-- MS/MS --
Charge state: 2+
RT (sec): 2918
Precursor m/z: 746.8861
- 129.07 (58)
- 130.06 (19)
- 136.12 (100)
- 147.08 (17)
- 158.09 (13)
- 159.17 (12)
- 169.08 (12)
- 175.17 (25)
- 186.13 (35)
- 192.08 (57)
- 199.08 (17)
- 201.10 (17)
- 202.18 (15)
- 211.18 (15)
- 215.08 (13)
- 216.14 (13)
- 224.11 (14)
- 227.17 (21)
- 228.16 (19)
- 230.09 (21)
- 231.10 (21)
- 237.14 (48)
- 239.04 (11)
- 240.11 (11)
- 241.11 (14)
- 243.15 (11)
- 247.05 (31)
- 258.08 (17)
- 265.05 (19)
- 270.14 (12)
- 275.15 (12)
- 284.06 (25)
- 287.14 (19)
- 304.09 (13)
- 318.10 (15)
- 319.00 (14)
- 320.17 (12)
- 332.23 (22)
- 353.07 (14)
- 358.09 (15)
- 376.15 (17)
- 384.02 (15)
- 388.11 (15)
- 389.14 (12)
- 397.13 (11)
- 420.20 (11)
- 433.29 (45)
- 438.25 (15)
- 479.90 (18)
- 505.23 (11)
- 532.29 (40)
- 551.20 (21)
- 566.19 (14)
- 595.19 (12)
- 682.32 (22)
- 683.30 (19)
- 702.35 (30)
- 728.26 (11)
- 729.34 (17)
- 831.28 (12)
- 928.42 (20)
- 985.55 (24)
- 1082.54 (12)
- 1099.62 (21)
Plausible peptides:
  YTENGPEGLVTGKK (prob. 99%)
Mods: none
Chemical formula: C65H105N17O23
Mass error: +0.5 ppm
Cleavages seen: 10 of 13
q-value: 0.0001
Precursor neutral mass: 1491.758 Da
Order taken from the database: Y1-T2, P6-E7, G8-L9
Fragment annotation: y1-H2O = 129.07; y1 = 147.08; a2 = 237.14; b2-H2O = 247.05; b2 = 265.05; y2 = 275.15; y3 = 332.23; b3-H2O = 376.15; y4 = 433.29; y5 = 532.29; y7 = 702.35; b8-NH3 = 831.28; y9 = 928.42; y10 = 985.55; y11-NH3 = 1082.54; y11 = 1099.62

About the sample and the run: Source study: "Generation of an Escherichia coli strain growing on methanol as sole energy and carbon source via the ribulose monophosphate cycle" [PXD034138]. Species: Escherichia coli. Sample conditions: material: cells. Digested with trypsin. The instrument was Orbitrap Fusion Lumos. Fragment m/z values are accurate only to about 0.5.